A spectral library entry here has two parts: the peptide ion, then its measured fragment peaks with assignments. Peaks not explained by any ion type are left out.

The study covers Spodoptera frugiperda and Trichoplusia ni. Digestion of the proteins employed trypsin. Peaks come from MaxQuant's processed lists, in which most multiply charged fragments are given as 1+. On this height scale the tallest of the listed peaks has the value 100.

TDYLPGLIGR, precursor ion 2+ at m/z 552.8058
127.087 3 internal PG-CO
136.076 85 immonium Y
155.081 13 internal PG
158.092 2 y_1-NH3+
175.119 12 y_1+
189.087 8 a_2+
217.082 29 b_2+
232.140 3 y_2+
268.165 11 internal LPG
328.197 2 y_3-NH3+
345.224 3 y_3+
362.134 2 b_3-H2O+
380.145 18 b_3+
381.251 3 internal LPGL
458.310 1 y_4+
515.330 7 y_5+
595.357 4 y_6-NH3+
612.382 100 y_6+
725.466 8 y_7+
888.530 10 y_8+
Confidence: confident

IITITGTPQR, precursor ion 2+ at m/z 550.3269
175.119 3 y_1+
187.145 13 internal IT-CO
197.129 1 internal IT-H2O
199.181 38 a_2+
215.139 8 internal IT
227.176 20 b_2+
310.213 10 b_3-H2O+
316.185 2 internal TIT
328.224 10 b_3+
383.203 5 y_3-NH3+
400.231 7 y_3+
423.295 1 b_4-H2O+
428.237 1 y_8-H2O++
501.277 3 y_4+
540.293 1 y_5-H2O+
558.300 22 y_5+
641.340 4 y_6-H2O+
659.348 58 y_6+
772.432 23 y_7+
855.472 5 y_8-H2O+
873.480 100 y_8+
986.556 5 y_9+
Confidence: confident

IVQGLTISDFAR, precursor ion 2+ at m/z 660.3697
175.119 10 y_1+
185.165 35 a_2+
186.088 9 internal QG
187.144 2 internal LT-CO
197.128 1 internal LT-H2O
201.123 1 internal IS
213.160 13 b_2+
215.139 2 internal LT
228.134 6 internal VQ
285.156 2 internal VQG
299.172 9 internal QGL
316.151 2 internal ISD
341.218 5 b_3+
393.225 19 y_3+
398.241 6 b_4+
400.220 2 internal QGLT
508.251 5 y_4+
554.294 1 y_10++
595.281 43 y_5+
708.371 32 y_6+
809.416 68 y_7+
922.501 21 y_8+
961.520 2 y_9-H2O+
979.522 100 y_9+
1089.571 33 y_10-H2O+
1090.557 19 y_10-NH3+
1107.581 68 y_10+
Confidence: confident

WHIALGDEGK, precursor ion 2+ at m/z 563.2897
129.102 8 y_1-H2O+
204.134 14 y_2+
324.144 92 b_2+
333.176 17 y_3+
437.231 14 b_3+
505.224 14 y_5+
618.313 11 y_6+
689.349 63 y_7+
802.430 100 y_8+
939.492 50 y_9+
Confidence: confident

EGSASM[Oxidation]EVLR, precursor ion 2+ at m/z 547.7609
159.077 11 a_2+
169.061 8 b_2-H2O+
175.119 33 y_1+
187.072 7 b_2+
256.091 25 b_3-H2O+
288.204 32 y_2+
327.129 10 b_4-H2O+
375.696 10 y_6++
387.271 9 y_3+
445.722 12 y_8-H2O++
516.316 54 y_4+
599.351 16 y_5-CH4SO+
663.353 55 y_5+
686.386 69 y_6-CH4SO+
750.380 100 y_6+
821.421 16 y_7+
908.446 9 y_8+
Confidence: confident

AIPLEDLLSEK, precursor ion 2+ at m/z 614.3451
129.102 1 y_1-H2O+
147.113 3 y_1+
157.134 17 a_2+
183.149 16 internal IP-CO
185.129 4 b_2+
211.145 8 internal IP
340.188 4 internal PLE
358.160 2 internal LED
363.188 6 y_3+
455.215 5 internal PLED
476.272 3 y_4+
513.282 2 y_9-H2O++
568.298 4 internal PLEDL
589.359 4 y_5+
681.380 2 internal PLEDLL
704.384 8 y_6+
815.415 3 y_7-H2O+
833.426 39 y_7+
946.510 27 y_8+
1043.563 100 y_9+
Confidence: confident